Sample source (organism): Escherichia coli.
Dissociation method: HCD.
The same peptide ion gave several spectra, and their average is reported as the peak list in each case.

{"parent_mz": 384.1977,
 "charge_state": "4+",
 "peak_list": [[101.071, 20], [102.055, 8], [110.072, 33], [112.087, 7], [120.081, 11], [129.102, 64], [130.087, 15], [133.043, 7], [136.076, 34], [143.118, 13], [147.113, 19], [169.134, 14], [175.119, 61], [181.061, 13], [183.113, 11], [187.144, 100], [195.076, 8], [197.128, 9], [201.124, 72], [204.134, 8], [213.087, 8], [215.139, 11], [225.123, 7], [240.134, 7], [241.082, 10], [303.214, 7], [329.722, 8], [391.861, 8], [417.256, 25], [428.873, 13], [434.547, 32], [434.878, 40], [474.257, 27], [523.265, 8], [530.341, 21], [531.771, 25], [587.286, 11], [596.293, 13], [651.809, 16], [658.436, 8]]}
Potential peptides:
1. TLQEDC[Carbamidomethyl]EKLNKR [0.99]
Elemental formula: C62H108N20O23S
Explained intensity: 45%
Bonds covered: 9 of 11
Protein: Pantothenate synthetase (panC, P31663)
Position in protein: 74-85
Protein's organism: Escherichia coli
Interpreted peaks:
175.119 y1
303.214 y2
417.256 y3
530.341 y4
658.436 y5
329.722 y5++
474.257 y7++
531.771 y8++
596.293 y9++
215.139 b2
651.809 y10-NH3++
197.128 b2-H2O
187.144 a2
101.071 Q immonium
102.055 E immonium
112.087 R-NH3 immonium
133.043 C(cam) immonium